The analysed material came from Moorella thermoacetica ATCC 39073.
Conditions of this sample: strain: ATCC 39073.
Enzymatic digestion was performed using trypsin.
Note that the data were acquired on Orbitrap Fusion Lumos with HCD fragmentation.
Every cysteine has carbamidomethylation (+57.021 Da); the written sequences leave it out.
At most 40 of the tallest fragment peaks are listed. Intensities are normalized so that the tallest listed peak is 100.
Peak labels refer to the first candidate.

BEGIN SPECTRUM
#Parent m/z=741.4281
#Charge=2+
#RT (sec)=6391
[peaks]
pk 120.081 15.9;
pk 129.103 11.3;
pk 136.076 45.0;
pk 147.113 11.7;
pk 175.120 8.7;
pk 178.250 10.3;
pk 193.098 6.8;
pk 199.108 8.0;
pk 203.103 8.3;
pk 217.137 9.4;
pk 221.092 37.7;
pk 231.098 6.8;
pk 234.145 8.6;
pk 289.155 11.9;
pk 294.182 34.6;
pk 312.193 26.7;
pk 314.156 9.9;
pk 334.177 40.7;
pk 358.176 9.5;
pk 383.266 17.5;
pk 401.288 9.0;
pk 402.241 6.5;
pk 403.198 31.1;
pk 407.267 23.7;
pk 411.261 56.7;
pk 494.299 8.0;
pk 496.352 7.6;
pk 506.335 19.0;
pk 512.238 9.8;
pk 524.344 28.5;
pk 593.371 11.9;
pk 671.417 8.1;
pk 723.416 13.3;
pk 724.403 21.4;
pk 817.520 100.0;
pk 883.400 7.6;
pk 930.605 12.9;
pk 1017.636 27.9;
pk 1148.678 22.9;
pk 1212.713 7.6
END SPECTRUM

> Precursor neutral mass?
Taking the proton mass 1.00728 off the m/z and then multiplying by 2 gives 1480.842 Da.

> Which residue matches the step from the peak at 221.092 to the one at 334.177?
The observed gap, 113.085, agrees with the residue mass of leucine or isoleucine (L/I), 113.084.

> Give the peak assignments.
147.11 y1+ +K; 294.18 y2+ +F; 407.27 y3+ +I; 506.34 y4+ +V; 817.52 y7+ +PTL; 930.61 y8+ +I; 1017.64 y9+ +S; 1148.68 y10+ +M; 221.09 b2+ +YG; 334.18 b3+ +I; 129.10 y1-H2O+; 193.10 a2+; 199.11 PT internal; 312.19 IPT internal; 411.26 PTLV internal; 524.34 PTLVI internal; 671.42 PTLVIF internal; 120.08 immonium F; 136.08 immonium Y

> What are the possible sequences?
#1 YGIMSIPTLVIFK (confident, 99%)

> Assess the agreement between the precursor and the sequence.
Theoretical m/z = 741.4255, thus error = +3.6 ppm.

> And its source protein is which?
Thioredoxin (Moth_0927, Q2RJZ5), residues 70 to 82; number of other genes with the same peptide: 1.

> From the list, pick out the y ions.
y1, y2, y3, y4, y7, y8, y9 and y10.